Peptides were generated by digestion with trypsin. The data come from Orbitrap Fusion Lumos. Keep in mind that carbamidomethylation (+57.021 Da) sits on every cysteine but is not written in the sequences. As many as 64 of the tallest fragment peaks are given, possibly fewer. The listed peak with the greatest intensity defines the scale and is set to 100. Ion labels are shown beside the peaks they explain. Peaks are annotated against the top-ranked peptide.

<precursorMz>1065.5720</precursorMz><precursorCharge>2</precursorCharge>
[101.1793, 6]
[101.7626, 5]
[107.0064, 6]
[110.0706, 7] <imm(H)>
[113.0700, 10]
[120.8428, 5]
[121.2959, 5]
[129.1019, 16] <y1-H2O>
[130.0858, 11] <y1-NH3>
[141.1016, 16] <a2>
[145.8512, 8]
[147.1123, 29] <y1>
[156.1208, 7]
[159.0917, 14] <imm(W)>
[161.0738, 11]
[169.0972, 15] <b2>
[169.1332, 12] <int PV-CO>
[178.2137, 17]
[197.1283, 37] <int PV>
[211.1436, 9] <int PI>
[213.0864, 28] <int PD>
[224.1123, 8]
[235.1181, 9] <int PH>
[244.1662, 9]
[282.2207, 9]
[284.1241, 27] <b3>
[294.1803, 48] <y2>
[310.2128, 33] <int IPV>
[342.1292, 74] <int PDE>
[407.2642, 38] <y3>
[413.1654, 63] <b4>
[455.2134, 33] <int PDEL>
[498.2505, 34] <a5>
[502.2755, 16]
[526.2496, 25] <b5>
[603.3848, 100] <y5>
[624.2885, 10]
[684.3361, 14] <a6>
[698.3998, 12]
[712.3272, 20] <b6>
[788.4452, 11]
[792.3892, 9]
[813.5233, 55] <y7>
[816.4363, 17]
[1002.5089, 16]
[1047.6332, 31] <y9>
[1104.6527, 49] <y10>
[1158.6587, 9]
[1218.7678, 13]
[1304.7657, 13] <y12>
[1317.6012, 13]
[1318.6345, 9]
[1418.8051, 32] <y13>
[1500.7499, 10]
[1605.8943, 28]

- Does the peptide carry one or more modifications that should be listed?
  No modification to report.

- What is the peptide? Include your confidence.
  APDELWNSLGPHPIPVIFK (high)

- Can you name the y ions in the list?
  y1, y2, y3, y5, y7, y9, y10, y12 and y13.